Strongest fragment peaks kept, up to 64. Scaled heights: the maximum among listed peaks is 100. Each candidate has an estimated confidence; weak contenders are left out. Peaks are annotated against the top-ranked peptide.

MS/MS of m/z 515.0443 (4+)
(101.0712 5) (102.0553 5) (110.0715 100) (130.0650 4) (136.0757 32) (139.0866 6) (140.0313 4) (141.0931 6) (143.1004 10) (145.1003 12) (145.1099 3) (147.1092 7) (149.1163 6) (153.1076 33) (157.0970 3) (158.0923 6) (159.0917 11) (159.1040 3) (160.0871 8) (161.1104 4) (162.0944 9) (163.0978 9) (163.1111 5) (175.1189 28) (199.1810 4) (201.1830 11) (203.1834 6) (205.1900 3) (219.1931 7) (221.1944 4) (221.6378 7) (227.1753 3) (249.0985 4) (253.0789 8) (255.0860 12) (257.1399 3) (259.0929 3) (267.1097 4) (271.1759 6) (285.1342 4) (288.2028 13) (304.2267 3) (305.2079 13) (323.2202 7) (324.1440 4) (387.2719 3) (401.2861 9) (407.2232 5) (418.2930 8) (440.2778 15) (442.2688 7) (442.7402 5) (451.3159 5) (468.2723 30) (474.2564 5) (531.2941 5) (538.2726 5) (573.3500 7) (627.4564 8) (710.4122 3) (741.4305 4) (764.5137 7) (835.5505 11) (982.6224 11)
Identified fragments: 175.12 is y1 +R | 288.20 is y2 +L | 401.29 is y3 +I | 627.46 is y5 +LL | 764.51 is y6 +H | 835.55 is y7 +A | 982.62 is y8 +F | 468.27 is b1 +(+304.21)-Y | 538.27 is b7^2 | 158.09 is y1-17 | 271.18 is y2-17 | 440.28 is a1 | 157.10 is internal VG | 199.18 is internal LL-28 | 227.18 is internal LL | 249.10 is internal EH-18 | 257.14 is internal HF-28 | 267.11 is internal EH | 285.13 is internal HF | 101.07 is imm. Q | 102.06 is imm. E | 110.07 is imm. H | 136.08 is imm. Y
Peptide call: (+304.21)-YVGGQEHFAHLLILR (prob. 0.99)
Formula: C89[13C]7H149N26[15N]O23
Calculated monoisotopic mass: 2056.1525 Da
Mass error: -2.1 ppm
Explained intensity: 52%
Residues the ladder does not order: V2-H7

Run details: The sample was prepared from Homo sapiens. Sample conditions: material: uterosacral ligament connective tissue. Cleavage enzyme: trypsin. Note that the instrument was Q Exactive.